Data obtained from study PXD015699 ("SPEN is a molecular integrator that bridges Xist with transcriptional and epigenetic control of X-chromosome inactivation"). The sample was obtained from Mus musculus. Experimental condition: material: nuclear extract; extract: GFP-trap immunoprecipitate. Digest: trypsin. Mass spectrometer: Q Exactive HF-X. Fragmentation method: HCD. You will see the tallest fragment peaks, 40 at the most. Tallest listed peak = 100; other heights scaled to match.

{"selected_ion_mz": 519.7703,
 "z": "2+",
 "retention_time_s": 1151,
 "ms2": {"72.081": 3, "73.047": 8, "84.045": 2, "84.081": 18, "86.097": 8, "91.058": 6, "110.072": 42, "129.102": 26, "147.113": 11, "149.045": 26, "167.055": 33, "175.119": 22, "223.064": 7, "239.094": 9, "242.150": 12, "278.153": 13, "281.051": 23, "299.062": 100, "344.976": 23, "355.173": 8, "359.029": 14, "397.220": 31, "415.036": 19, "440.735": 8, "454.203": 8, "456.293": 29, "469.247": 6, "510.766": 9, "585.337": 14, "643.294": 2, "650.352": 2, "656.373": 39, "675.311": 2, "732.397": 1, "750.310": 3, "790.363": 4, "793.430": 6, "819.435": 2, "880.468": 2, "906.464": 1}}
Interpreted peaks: 175.119 y1 +R; 456.293 y4 +PLA; 585.337 y5 +E; 656.373 y6 +A; 793.430 y7 +H; 397.220 y7²⁺; 880.468 y8 +S; 440.735 y8²⁺; 469.247 y9²⁺ +G; 454.203 b5; 510.766 precursor-H2O²⁺; 84.045 E-H2O immonium; 86.097 L/I immonium; 110.072 H immonium
Proposed sequence: TGSHAEPLAR
P(correct): 0.99
Lower-ranked matches: none in contention
Modifications: none; Precursor error: +0.6 ppm; Neutral mass: 1037.526 Da